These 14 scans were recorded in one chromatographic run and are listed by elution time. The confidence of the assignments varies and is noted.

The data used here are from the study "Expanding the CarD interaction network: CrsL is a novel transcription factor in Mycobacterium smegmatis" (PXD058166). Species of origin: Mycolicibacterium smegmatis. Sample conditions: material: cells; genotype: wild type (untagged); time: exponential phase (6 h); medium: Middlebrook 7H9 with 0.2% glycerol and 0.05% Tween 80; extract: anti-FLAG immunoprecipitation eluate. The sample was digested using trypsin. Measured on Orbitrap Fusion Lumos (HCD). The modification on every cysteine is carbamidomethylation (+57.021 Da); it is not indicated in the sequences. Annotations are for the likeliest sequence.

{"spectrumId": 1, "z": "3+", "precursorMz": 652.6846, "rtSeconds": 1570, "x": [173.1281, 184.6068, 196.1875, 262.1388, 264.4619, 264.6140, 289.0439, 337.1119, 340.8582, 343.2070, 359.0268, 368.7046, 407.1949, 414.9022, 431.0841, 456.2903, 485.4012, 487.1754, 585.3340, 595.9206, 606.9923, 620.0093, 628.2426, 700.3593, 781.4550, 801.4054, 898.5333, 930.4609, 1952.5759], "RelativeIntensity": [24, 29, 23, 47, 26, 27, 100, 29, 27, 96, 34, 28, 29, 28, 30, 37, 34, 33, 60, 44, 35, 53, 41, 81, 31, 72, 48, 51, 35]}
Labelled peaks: 343.21 y3; 456.29 y4; 585.33 y5; 700.36 y6; 781.46 b8-H2O; 801.41 y7; 898.53 b9
Best match: KVAVQATTVQETDELPAR [fairly high, 90%]
Explained intensity: 34%
Precursor neutral mass: 1955.032 Da
Order not shown by the fragments: K1-V9, Q10-E11, P16-R18

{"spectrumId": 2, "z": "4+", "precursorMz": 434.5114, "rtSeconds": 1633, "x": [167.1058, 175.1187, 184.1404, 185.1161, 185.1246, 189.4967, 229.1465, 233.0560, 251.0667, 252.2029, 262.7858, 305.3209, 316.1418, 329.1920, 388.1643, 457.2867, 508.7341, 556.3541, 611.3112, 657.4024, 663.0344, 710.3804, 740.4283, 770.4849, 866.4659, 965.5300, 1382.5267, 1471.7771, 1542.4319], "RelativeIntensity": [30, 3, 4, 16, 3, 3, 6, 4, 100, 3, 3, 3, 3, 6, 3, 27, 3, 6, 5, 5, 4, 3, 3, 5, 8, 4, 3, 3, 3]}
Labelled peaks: 229.15 y4²⁺; 457.29 y4; 556.35 y5; 657.40 y6; 740.43 y15²⁺; 770.48 y7; 866.47 b10; 965.53 b11
Best match: VGVGGDKGPVVLTVPGRK [fairly high, 90%]
Explained intensity: 23%
Precursor neutral mass: 1734.016 Da
Order not shown by the fragments: V1-V3, G4-V10, P15-K18

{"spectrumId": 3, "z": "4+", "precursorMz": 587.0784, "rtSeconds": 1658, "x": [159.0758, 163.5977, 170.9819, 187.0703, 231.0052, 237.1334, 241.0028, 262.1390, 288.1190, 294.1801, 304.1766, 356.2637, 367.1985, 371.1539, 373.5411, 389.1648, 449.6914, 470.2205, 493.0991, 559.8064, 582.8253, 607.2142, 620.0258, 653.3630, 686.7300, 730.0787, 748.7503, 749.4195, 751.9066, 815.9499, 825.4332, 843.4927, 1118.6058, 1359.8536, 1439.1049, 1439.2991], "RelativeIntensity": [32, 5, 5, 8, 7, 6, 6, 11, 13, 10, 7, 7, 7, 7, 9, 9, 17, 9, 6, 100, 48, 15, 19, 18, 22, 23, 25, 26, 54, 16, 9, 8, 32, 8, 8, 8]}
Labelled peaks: 159.08 b2; 187.07 int. GE; 288.12 b3; 294.18 y2; 304.18 int. FR; 356.26 int. KVK; 371.15 b4-H2O; 373.54 y10³⁺; 389.16 b4; 470.22 b5-H2O; 559.81 y10²⁺; 582.83 precursor-NH3⁴⁺; 620.03 y17³⁺; 686.73 y19³⁺; 748.75 y21³⁺; 751.91 y14²⁺; 815.95 y15²⁺; 843.49 b8; 1118.61 y10
Best match: TGETVKVKPTSVPAFRPGAQFK [fairly high, 90%]
Explained intensity: 70%
Precursor neutral mass: 2344.284 Da
Order not shown by the fragments: K6-V7, P9-V12, P13-Q20, F21-K22

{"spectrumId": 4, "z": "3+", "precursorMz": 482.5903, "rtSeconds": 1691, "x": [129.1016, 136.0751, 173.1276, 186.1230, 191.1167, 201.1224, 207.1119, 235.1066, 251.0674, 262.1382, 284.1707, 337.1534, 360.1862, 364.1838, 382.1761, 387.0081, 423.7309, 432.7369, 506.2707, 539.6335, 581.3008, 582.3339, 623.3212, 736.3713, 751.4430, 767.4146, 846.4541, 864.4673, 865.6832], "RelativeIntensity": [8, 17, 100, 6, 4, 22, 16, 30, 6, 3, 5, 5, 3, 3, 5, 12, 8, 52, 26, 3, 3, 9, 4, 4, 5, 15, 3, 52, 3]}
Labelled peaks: 129.10 y1-H2O; 136.08 Imm-Y; 173.13 a2; 201.12 b2; 207.11 int. YA-CO; 235.11 int. YA; 284.17 y2; 364.18 b3; 382.18 int. YAF; 432.74 y8²⁺; 506.27 y9²⁺; 581.30 int. PGQGIQ; 582.33 y5; 623.32 y11²⁺; 736.37 b7; 767.41 y7; 864.47 y8
Best match: TVYAFPGQGIQHK [high, 99%]
Explained intensity: 86%
Precursor neutral mass: 1444.749 Da
Order not shown by the fragments: T1-V2, G9-Q11, H12-K13

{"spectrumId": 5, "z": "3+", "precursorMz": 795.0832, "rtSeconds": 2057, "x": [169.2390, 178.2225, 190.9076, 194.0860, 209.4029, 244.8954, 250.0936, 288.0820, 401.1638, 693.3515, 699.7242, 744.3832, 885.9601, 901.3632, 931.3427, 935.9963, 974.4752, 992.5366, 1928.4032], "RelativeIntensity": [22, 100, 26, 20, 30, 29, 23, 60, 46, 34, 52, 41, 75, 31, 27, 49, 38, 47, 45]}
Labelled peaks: 288.08 b3; 401.16 b4; 693.35 y12²⁺; 744.38 y6; 885.96 y16²⁺; 974.48 y8
Best match: DGDILVGKVTPKGETELTPEER [fairly high, 90%]
Explained intensity: 37%
Precursor neutral mass: 2382.228 Da
Order not shown by the fragments: D1-D3, L5-V6, G7-T10, P11-E14, T15-E16, L17-R22

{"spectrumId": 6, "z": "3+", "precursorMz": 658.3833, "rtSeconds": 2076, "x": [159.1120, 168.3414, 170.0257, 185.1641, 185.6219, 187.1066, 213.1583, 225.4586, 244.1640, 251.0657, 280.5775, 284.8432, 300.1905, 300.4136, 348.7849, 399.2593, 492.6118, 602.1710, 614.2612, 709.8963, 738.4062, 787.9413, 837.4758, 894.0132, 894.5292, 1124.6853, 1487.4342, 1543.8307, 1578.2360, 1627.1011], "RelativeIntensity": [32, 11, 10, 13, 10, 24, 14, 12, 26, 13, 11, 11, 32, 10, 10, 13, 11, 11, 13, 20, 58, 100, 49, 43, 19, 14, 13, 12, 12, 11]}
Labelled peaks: 159.11 a2; 185.16 int. VI-CO; 187.11 b2; 213.16 int. VI; 244.16 y2; 300.19 b3; 399.26 b4; 709.90 y12²⁺; 738.41 y13²⁺; 787.94 y14²⁺; 837.48 y15²⁺; 894.01 y16²⁺
Best match: SVIVVGPQLKLHQCGLPK [fairly high, 90%]
Explained intensity: 66%
Precursor neutral mass: 1972.128 Da
Order not shown by the fragments: S1-V2, P7-L16, P17-K18

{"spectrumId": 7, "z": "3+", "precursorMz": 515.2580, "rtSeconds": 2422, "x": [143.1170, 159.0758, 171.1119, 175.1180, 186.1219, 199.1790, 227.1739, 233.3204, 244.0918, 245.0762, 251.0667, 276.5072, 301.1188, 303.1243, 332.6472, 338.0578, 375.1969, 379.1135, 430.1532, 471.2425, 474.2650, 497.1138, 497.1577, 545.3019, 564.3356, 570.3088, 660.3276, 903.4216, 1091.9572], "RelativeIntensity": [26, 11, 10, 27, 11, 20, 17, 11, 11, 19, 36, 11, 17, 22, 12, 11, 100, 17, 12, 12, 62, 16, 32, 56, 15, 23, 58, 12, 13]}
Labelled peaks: 143.12 int. VA-CO; 171.11 int. VA; 175.12 y1; 199.18 a2; 227.17 b2; 244.09 int. AGD; 245.08 int. DE; 375.20 y3; 471.24 b4; 474.27 y4; 545.30 y5; 570.31 b5; 660.33 y6
Best match: LLDEVAGDADAVAER [high, 99%]
Explained intensity: 63%
Precursor neutral mass: 1542.752 Da
Order not shown by the fragments: D3-E4, A6-A9, A13-E14

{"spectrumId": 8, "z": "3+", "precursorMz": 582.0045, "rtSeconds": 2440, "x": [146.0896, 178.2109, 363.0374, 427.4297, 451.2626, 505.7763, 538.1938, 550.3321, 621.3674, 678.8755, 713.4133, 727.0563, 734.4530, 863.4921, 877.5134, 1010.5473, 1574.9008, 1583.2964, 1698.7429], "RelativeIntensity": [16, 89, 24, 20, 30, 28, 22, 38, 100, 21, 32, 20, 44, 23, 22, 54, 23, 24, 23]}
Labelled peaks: 451.26 y3; 505.78 b10²⁺; 550.33 y4; 621.37 y5; 713.41 b7; 734.45 y6; 863.49 y7; 1010.55 b10
Best match: LIEKGTAPAEIAVLYR [fairly high, 90%]
Explained intensity: 53%
Precursor neutral mass: 1742.992 Da
Order not shown by the fragments: L1-A7, P8-A9, L14-R16

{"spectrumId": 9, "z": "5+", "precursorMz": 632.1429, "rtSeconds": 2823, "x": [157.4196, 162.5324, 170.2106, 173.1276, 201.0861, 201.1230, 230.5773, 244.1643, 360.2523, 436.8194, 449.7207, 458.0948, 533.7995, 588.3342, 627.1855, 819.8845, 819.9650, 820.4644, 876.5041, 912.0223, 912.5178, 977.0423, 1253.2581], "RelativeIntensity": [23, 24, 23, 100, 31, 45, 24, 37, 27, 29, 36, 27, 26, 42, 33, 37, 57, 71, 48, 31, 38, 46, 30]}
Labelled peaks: 244.16 y2; 588.33 y6; 819.97 b15²⁺; 820.46 b15²⁺ 13C; 876.50 b16²⁺; 912.02 b17²⁺; 912.52 b17²⁺ 13C
Best match: VKEPKPSKLDLFNAALAEAESGTTAAATTPK [low, 60%]
Precursor neutral mass: 3155.678 Da

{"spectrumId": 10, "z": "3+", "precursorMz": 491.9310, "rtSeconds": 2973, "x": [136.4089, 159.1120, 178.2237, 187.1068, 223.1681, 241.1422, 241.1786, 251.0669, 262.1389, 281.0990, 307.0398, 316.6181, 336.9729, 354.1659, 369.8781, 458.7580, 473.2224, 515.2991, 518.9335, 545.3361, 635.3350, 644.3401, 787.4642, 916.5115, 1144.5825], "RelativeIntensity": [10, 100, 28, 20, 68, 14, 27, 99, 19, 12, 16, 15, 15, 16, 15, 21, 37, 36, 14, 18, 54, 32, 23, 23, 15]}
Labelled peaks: 159.11 a2; 187.11 b2; 458.76 y7²⁺; 515.30 y8²⁺; 545.34 y4; 635.34 y10-H2O²⁺; 644.34 y10²⁺; 787.46 y6; 916.51 y7
Best match: SVEELEELLKER [fairly high, 90%]
Explained intensity: 44%
Precursor neutral mass: 1472.771 Da
Order not shown by the fragments: S1-V2, E7-L8, L9-R12

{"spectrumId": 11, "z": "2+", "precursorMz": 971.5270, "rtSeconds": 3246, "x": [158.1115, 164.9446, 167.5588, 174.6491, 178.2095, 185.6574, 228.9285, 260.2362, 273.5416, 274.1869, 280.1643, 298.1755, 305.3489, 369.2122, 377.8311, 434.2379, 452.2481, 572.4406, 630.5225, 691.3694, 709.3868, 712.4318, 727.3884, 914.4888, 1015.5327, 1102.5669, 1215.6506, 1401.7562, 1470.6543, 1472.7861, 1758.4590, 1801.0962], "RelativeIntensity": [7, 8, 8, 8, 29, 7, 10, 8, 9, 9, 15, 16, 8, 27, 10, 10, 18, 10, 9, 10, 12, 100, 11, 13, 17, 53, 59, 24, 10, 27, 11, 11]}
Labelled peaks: 274.19 y2; 280.16 int. PTV-H2O; 298.18 int. PTV; 369.21 int. APTV; 452.25 b5-H2O; 709.39 b8-H2O; 712.43 y6; 727.39 b8; 914.49 y8; 1015.53 y9; 1102.57 y10; 1215.65 y11; 1401.76 y13; 1472.79 y14
Best match: TAPTVASVLSTSDPEVIVR [fairly high, 90%]
Explained intensity: 69%
Precursor neutral mass: 1941.039 Da
Order not shown by the fragments: T1-V5, S7-V8, S12-D13, P14-I17, V18-R19

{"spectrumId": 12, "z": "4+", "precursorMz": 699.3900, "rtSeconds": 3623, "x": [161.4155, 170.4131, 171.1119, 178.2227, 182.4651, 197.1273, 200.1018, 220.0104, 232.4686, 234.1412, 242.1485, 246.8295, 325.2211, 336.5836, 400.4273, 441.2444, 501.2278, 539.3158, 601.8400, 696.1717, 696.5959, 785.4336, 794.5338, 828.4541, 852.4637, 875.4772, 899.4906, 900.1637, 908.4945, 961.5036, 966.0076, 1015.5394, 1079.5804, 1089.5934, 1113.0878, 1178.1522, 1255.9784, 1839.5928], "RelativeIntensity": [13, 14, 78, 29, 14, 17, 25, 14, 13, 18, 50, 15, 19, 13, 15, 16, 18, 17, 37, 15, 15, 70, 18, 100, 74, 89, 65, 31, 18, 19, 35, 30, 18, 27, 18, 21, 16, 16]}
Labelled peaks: 171.11 b2; 197.13 int. PV; 200.10 int. AAG; 242.15 b3; 325.22 int. PVK; 441.24 b6; 539.32 int. PVKVD; 601.84 y11²⁺; 785.43 y23³⁺; 875.48 y27³⁺; 899.49 y18-H2O²⁺; 908.49 y18²⁺; 961.50 y9; 966.01 y19²⁺; 1015.54 y20²⁺; 1079.58 y21²⁺; 1089.59 y10
Best match: VAAAGAPVKVDLTGGLGDIKIDMAELAAK [fairly high, 90%]
Explained intensity: 56%
Precursor neutral mass: 2793.531 Da
Order not shown by the fragments: V1-A2, A4-A6, P7-V8, L12-D18, I21-K29

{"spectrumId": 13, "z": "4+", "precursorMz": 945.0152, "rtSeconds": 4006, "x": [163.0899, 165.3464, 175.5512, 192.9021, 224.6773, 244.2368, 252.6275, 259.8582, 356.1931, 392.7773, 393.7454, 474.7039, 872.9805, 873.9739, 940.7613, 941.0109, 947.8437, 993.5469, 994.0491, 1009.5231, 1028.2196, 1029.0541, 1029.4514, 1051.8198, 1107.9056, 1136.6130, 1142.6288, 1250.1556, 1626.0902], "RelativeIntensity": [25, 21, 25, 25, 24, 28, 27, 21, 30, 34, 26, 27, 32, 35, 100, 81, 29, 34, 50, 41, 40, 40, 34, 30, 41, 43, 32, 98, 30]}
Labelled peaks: 356.19 b3; 872.98 y16²⁺; 940.76 precursor-NH3⁴⁺; 941.01 precursor-NH3⁴⁺ 13C; 993.55 y18²⁺; 994.05 y18²⁺ 13C; 1136.61 y21²⁺
Best match: QVQLNILEVKNPESQAQLVAQGVAEQLSNRVAFR [low, 60%]
Precursor neutral mass: 3776.032 Da

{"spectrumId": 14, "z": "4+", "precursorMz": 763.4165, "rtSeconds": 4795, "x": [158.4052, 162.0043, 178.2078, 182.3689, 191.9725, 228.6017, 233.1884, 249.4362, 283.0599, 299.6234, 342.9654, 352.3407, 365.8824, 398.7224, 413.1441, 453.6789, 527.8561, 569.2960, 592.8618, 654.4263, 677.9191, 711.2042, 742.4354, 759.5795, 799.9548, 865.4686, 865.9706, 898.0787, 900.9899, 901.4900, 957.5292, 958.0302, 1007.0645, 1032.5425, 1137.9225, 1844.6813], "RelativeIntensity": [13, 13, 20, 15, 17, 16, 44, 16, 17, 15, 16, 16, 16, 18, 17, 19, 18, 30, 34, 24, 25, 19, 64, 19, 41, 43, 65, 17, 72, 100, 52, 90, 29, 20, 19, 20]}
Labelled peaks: 592.86 y10²⁺; 654.43 y6; 677.92 y12²⁺; 742.44 y13²⁺; 799.95 y14²⁺; 865.47 y15²⁺; 865.97 y15²⁺ 13C; 900.99 y16²⁺; 901.49 y16²⁺ 13C; 957.53 y17²⁺; 958.03 y17²⁺ 13C; 1007.06 y18²⁺
Best match: QTPQQIVDQVLAMDEGLRFQVLAPVVR [fairly high, 90%]
Explained intensity: 59%
Precursor neutral mass: 3049.637 Da
Order not shown by the fragments: Q1-Q9, G16-L17, R18-V21, L22-R27